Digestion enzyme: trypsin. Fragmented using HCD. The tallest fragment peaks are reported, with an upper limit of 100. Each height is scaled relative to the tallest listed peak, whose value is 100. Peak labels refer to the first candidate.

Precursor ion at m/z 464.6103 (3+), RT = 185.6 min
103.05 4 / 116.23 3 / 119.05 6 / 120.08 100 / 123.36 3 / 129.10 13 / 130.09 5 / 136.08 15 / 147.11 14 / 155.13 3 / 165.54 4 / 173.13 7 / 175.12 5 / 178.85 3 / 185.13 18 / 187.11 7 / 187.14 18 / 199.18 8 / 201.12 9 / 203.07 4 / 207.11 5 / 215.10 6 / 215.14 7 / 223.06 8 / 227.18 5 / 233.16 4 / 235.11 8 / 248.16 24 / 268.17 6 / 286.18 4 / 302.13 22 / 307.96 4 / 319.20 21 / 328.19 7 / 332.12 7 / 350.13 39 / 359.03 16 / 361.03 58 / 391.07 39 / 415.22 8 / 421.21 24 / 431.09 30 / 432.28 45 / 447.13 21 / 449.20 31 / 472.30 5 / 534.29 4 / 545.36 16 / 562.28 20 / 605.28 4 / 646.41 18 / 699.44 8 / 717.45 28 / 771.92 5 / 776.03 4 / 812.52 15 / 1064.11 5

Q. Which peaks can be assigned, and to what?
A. 120.08 F immonium; 129.10 y1-H2O; 130.09 y1-NH3; 147.11 y1; 185.13 internal LA; 187.11 internal DV-CO; 187.14 internal TI-CO; 199.18 internal IL-CO; 203.07 internal SD; 207.11 a2; 215.10 internal DV; 215.14 internal TI; 227.18 internal IL; 235.11 b2; 248.16 y2; 268.17 internal LAT-H2O; 286.18 internal LAT; 302.13 internal SDV; 319.20 y3; 328.19 internal DVI; 332.12 b3-H2O; 350.13 b3; 415.22 internal SDVI; 421.21 a4; 432.28 y4; 449.20 b4; 534.29 a5; 545.36 y5; 562.28 b5; 646.41 y6; 699.44 y7-H2O; 717.45 y7; 812.52 y8-H2O

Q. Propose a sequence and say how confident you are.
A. FSDVILATILATK
Confidence: very high
Alternative assignments: n/a

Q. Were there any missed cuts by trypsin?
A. No missed cleavages.